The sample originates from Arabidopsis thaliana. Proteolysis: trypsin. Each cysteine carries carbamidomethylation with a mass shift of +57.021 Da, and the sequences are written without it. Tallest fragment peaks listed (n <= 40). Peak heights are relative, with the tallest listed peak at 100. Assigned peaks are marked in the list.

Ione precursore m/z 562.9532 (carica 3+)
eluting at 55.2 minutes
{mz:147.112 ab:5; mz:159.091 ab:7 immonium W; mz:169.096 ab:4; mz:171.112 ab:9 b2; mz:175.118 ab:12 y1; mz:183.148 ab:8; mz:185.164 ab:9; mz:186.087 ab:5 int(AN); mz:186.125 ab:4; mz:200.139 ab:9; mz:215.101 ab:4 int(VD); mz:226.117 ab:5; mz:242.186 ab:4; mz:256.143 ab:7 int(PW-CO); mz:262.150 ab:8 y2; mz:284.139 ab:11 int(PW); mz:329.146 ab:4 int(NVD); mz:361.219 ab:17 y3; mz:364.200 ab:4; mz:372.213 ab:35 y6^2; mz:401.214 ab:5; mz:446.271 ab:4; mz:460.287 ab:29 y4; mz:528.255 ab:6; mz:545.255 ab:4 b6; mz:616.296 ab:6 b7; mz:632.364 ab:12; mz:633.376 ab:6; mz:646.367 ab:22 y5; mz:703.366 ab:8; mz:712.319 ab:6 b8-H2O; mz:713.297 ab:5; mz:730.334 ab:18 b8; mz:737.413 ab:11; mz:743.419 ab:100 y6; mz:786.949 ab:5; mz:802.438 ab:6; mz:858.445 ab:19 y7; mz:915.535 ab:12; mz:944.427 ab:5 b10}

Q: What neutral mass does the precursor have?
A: Multiplying (m/z − 1.00728) by 3 gives a neutral mass of 1685.838 Da.

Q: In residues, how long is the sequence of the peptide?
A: Length: 16 residues.

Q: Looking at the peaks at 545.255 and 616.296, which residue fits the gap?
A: Subtraction gives 71.041, which matches the residue mass of alanine (A) (71.037).

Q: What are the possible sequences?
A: VAEGSTANVDPWVVSR
Assignment confidence: 99%

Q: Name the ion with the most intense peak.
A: m/z 743.419 represents y6, namely the last 6 residues (PWVVSR), charge 1+.

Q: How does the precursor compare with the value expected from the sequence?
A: theoretical_mz=562.9530; error=+0.3 ppm.

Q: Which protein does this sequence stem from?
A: (thale cress) hypothetical protein (AT9943_LOCUS18664, A0A7G2F6T4), residues 296 to 311; the same sequence is also encoded elsewhere (other genes: 4).

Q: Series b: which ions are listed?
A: b2, b6, b7, b8 and b10.